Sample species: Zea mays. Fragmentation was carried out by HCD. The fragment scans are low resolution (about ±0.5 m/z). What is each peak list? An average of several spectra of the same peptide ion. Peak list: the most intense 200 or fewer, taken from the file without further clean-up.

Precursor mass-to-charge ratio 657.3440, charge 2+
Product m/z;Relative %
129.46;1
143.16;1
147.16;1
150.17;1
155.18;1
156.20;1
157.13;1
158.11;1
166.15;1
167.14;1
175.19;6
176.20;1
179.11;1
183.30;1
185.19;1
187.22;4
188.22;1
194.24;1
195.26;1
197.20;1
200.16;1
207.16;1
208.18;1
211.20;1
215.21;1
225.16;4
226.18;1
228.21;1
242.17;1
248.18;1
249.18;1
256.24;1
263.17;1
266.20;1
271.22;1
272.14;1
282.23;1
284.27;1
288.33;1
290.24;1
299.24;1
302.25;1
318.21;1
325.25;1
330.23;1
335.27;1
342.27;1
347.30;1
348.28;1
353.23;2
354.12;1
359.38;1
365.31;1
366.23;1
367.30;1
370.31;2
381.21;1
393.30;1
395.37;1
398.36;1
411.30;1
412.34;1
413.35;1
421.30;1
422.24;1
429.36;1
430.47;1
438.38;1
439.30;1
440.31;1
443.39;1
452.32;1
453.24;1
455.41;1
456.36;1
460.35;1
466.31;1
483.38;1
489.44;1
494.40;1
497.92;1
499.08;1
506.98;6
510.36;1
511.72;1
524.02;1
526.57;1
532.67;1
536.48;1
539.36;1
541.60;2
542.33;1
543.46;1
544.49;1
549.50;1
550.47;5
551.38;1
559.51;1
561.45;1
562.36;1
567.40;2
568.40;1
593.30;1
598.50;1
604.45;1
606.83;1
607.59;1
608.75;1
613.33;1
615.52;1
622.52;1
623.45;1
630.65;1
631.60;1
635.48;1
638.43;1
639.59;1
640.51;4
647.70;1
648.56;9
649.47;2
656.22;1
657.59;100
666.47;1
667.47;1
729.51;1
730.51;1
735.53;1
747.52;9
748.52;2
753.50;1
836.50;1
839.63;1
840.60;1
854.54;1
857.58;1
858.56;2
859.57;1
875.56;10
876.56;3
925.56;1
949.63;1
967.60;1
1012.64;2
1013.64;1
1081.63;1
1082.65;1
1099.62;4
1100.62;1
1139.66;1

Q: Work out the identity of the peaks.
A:
175.19 y1 +R
290.24 y2 +D
347.30 y3 +G
460.35 y4 +L
561.45 y5 +T
747.52 y7 +VS
875.56 y8 +Q
1012.64 y9 +H
506.98 y9++
1099.62 y10 +S
550.47 y10++
215.21 b2 +TL
302.25 b3 +S
439.30 b4 +H
567.40 b5 +Q
666.47 b6 +V
753.50 b7 +S
854.54 b8 +T
967.60 b9 +L
1139.66 b11 +GD
330.23 y3-NH3
729.51 y7-H2O
857.58 y8-H2O
858.56 y8-NH3
1081.63 y10-H2O
541.60 y10-H2O++
197.20 b2-H2O
284.27 b3-H2O
421.30 b4-H2O
735.53 b7-H2O
836.50 b8-H2O
949.63 b9-H2O
187.22 a2
411.30 a4
539.36 a5
422.24 b4-H2O isotope
440.31 b4 isotope
562.36 y5 isotope
568.40 b5 isotope
667.47 b6 isotope
730.51 y7-H2O isotope
748.52 y7 isotope
859.57 y8-NH3 isotope
876.56 y8 isotope
1013.64 y9 isotope
1082.65 y10-H2O isotope
1100.62 y10 isotope

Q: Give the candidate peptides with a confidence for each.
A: TLSHQVSTLGDR
Posterior probability: 0.99
Also possible: none

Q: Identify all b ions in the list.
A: b2, b3, b4, b5, b6, b7, b8, b9 and b11.

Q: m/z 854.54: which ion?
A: The peak at m/z 854.54 is the ion b8, which here means the first 8 residues (TLSHQVST), charge 1+.

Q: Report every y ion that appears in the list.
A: y1, y2, y3, y4, y5, y7, y8, y9 and y10.